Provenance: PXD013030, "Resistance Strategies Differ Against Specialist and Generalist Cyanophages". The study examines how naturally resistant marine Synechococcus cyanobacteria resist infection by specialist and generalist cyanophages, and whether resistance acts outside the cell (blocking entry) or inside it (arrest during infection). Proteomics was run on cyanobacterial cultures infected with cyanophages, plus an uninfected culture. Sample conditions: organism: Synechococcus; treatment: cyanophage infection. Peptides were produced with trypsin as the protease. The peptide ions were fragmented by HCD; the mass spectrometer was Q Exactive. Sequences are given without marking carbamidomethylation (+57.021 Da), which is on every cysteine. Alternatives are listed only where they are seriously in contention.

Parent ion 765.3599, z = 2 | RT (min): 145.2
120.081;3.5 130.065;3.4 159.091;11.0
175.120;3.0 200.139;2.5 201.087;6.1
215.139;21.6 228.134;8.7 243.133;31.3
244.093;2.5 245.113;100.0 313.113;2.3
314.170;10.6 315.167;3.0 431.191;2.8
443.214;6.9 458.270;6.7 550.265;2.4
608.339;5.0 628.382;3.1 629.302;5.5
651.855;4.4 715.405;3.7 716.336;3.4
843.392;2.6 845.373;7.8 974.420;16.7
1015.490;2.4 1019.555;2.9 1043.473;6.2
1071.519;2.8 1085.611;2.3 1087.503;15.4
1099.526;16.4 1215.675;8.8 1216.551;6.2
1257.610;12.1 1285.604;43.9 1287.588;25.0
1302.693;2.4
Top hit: LEAELEEREWPE (firm)
Modifications: none | Molecular formula: C67H100N16O25 | Calculated mass: 1528.7046 Da | Precursor mass error: +0.5 ppm | Explained intensity: 79% | Backbone bonds with an ion: 8 of 11 | Observed mass: 1528.705 Da
Assigned peaks: 159.091 [imm. W] | 201.087 [internal EA] | 215.139 [a2] | 243.133 [b2] | 245.113 [y2] | 314.170 [b3] | 431.191 [y3] | 443.214 [b4] | 550.265 [b9++] | 716.336 [y5] | 845.373 [y6] | 974.420 [y7] | 1087.503 [y8] | 1099.526 [b9] | 1216.551 [y9] | 1257.610 [a10] | 1285.604 [b10] | 1287.588 [y10]